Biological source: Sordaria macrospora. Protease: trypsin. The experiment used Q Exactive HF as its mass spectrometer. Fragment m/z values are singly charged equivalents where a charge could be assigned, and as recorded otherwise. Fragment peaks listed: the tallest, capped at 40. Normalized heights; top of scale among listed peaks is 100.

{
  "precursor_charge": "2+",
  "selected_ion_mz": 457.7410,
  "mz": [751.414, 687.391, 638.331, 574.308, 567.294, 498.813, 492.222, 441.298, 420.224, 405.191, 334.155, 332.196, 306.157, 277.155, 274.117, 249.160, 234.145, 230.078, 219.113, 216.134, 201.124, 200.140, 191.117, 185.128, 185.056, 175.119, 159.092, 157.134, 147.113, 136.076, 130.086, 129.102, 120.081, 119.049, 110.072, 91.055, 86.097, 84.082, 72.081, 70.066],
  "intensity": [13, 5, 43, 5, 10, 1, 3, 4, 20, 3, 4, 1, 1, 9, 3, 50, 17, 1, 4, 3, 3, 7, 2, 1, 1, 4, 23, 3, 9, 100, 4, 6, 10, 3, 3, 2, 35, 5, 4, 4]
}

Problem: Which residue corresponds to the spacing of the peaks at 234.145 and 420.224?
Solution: Gap of 186.079 observed, consistent with residue mass 186.079 for tryptophan (W).

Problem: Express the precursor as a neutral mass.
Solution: The value is 913.467 Da, the product of (m/z − 1.00728) and 2.

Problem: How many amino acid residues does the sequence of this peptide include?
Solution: A total of 7 residues.

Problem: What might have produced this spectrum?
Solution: YLAFWSK, secure, 99%

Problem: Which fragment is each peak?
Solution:
136.076: imm. Y
249.160: a2
638.331: y5
86.097: imm. L/I
159.092: imm. W
420.224: y3
234.145: y2
751.414: y6
120.081: imm. F
567.294: y4
277.155: b2
147.113: y1
129.102: y1-H2O
84.082: imm. K-NH3
219.113: internal AF
130.086: y1-NH3
334.155: internal FW
216.134: y2-H2O
492.222: internal AFWS
157.134: internal LA-CO
274.117: internal WS
405.191: internal AFW
191.117: internal AF-CO
332.196: internal LAF
185.128: internal LA

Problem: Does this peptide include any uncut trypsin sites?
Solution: None present.